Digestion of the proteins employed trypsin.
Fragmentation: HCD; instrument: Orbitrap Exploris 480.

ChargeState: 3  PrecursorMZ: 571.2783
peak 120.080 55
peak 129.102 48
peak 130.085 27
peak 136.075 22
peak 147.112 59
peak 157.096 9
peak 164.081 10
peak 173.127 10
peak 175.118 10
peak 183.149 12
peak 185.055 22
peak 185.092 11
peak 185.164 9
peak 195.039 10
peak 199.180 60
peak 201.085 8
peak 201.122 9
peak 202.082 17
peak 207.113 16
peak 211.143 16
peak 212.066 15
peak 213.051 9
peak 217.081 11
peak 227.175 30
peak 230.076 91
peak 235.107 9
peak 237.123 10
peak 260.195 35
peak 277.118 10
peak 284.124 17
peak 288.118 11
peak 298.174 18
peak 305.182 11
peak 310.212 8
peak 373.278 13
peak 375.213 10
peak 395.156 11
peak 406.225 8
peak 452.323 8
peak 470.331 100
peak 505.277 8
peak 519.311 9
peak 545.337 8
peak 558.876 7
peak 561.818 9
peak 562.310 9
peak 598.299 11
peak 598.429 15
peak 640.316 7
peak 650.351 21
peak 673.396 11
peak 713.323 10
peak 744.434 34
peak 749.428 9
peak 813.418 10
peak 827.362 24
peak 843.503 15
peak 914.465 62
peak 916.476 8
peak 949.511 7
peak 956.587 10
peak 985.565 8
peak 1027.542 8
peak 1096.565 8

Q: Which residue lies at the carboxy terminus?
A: It is lysine (K).

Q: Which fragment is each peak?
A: 120.080 [imm F], 129.102 [y(1)-H2O], 130.085 [y(1)-NH3], 147.112 [y(1)], 202.082 [a(2)], 212.066 [b(2)-H2O], 213.051 [b(2)-NH3], 230.076 [b(2)], 260.195 [y(2)], 288.118 [int(TDA)], 373.278 [y(3)], 375.213 [y(6)++], 452.323 [y(4)-H2O], 470.331 [y(4)], 598.429 [y(5)], 1096.565 [y(9)]

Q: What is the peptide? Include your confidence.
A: DNVTDAFEAC[+47.9847]KPLLK
P(correct): 90%
Alternative assignments: none

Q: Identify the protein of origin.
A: Guanyl-specific ribonuclease pgl-3 (pgl-3, G5EBV6), residues 191 to 205.